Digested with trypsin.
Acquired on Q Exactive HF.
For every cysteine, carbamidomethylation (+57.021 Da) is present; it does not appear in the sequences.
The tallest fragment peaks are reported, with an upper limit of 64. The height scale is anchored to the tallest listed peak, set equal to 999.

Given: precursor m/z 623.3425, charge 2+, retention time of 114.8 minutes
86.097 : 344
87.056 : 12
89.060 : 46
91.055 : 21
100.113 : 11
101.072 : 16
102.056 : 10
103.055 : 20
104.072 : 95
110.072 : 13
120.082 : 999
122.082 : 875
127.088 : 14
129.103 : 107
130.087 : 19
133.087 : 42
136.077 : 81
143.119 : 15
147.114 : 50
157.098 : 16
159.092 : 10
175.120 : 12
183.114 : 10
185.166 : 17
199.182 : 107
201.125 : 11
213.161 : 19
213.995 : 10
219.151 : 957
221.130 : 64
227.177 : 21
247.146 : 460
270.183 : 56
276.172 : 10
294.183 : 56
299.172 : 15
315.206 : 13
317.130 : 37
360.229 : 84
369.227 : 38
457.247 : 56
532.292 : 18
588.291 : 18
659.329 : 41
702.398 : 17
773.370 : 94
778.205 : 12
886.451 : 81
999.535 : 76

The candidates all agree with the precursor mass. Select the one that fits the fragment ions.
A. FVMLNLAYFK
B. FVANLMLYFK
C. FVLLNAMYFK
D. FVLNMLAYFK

C (FVLLNAMYFK). A count of matched b and y ions gives 5 for A, 5 for B, 10 for C and 7 for D.

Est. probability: 0.99
Peak identities: 147.114 [y1], 294.183 [y2], 457.247 [y3], 588.291 [y4], 659.329 [y5], 773.370 [y6], 886.451 [y7], 999.535 [y8], 247.146 [b2], 360.229 [b3], 129.103 [y1-H2O], 130.087 [y1-NH3], 276.172 [y2-H2O], 219.151 [a2], 185.166 [int VL-CO], 199.182 [int LL-CO], 213.161 [int VL], 227.177 [int LL], 299.172 [int LNA], 317.130 [int NAM], 86.097 [imm L/I], 87.056 [imm N], 120.082 [imm F], 136.077 [imm Y]